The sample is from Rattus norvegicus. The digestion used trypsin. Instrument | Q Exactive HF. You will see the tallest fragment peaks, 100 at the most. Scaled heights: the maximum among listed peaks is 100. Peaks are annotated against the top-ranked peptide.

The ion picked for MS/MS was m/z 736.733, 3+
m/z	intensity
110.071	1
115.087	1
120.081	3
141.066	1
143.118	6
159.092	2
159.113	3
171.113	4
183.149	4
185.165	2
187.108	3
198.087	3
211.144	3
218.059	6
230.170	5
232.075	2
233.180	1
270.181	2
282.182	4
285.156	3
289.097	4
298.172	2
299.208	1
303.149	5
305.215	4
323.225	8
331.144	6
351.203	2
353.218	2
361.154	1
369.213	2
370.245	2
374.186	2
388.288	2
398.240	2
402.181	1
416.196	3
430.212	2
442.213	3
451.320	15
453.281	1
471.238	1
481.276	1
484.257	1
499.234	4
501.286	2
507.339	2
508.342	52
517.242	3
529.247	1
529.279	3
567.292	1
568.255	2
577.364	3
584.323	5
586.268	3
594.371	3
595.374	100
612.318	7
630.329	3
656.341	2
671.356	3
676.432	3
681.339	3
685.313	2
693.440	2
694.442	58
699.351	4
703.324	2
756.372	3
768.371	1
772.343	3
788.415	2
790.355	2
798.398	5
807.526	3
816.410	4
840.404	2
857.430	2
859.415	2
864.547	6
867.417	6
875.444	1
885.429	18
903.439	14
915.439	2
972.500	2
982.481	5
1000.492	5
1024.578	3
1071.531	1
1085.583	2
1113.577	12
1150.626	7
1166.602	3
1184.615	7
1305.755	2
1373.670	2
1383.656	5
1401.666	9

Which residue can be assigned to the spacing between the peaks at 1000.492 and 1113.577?
The distance between the peaks is 113.085, which fits the residue mass of leucine or isoleucine (L/I), 113.084.

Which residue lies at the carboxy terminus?
The residue is lysine (K).

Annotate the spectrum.
143.118 (a2); 159.092 (immonium W); 159.113 (VS-CO internal); 171.113 (b2); 183.149 (PL-CO internal); 187.108 (VS internal); 211.144 (PL internal); 218.059 (C[Carbamidomethyl]G internal); 232.075 (AC[Carbamidomethyl] internal); 270.181 (b3); 282.182 (PLA internal); 285.156 (GVGA internal); 289.097 (AC[Carbamidomethyl]G internal); 305.215 (tag ion); 331.144 (C[Carbamidomethyl]GI internal); 361.154 (GAMT internal); 369.213 (SPLA internal); 370.245 (a5); 398.240 (b5); 402.181 (LAC[Carbamidomethyl]G internal); 430.212 (C[Carbamidomethyl]GIV internal); 442.213 (PLAC[Carbamidomethyl] internal); 451.320 (y1); 484.257 (WSPL internal); 499.234 (PLAC[Carbamidomethyl]G internal); 501.286 (a6); 508.342 (y2); 529.279 (b6); 577.364 (y3-H2O); 595.374 (y3); 612.318 (b7-H2O); 630.329 (b7); 676.432 (y4-H2O); 694.442 (y4); 788.415 (a8); 798.398 (b8-H2O); 807.526 (y5); 816.410 (b8); 864.547 (y6); 875.444 (a9); 885.429 (b9-H2O); 903.439 (b9); 972.500 (a10); 982.481 (b10-H2O); 1000.492 (b10); 1024.578 (y7); 1085.583 (a11); 1113.577 (b11); 1166.602 (b12-H2O); 1184.615 (b12); 1305.755 (y10); 1373.670 (a14); 1383.656 (b14-H2O); 1401.666 (b14)

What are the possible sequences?
IGVGAMTWSPLAC[Carbamidomethyl]GIVSGK[TMTpro]
Confidence in the match: 99%
Next best: n/a

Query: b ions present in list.
b2, b3, b5, b6, b7, b8, b9, b10, b11, b12 and b14.